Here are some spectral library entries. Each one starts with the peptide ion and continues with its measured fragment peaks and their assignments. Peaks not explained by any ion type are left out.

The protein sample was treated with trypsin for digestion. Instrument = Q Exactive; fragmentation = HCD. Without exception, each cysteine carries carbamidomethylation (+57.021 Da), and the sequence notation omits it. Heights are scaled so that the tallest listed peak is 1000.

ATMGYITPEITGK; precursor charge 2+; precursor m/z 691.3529
<peaks>
{102.055, 180} <E immonium>,
{104.053, 807} <M immonium>,
{129.102, 874} <y(1)-18>,
{130.086, 215} <y(1)-17>,
{136.076, 1000} <Y immonium>,
{145.097, 157} <a(2)>,
{147.113, 392} <y(1)>,
{155.081, 197} <b(2)-18>,
{173.092, 198} <b(2)>,
{305.181, 260} <y(3)>,
{352.132, 142} <MGY internal>,
{418.266, 129} <y(4)>,
{644.362, 512} <y(6)>,
{745.415, 334} <y(7)>,
{858.501, 205} <y(8)>,
{1078.577, 188} <y(10)>
</peaks>
Chance of being right: 0.99

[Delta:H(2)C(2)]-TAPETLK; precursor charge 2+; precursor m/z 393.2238
<peaks>
{70.066, 618} <P immonium>,
{74.061, 63} <T immonium>,
{84.045, 457} <E-18 immonium>,
{84.081, 405} <K-17 immonium>,
{86.097, 1000} <L/I immonium>,
{129.102, 410} <y(1)-18>,
{130.086, 198} <y(1)-17>,
{147.113, 453} <y(1)>,
{171.113, 910} <a(2)>,
{199.107, 323} <b(2)>,
{227.102, 157} <PE internal>,
{260.196, 69} <y(2)>,
{294.174, 384} <y(5)(2+)>,
{310.139, 107} <PET-18 internal>,
{328.150, 261} <PET internal>,
{329.692, 95} <y(6)(2+)>,
{361.244, 139} <y(3)>,
{490.285, 69} <y(4)>,
{587.339, 320} <y(5)>,
{658.375, 66} <y(6)>
</peaks>
Chance of being right: 0.85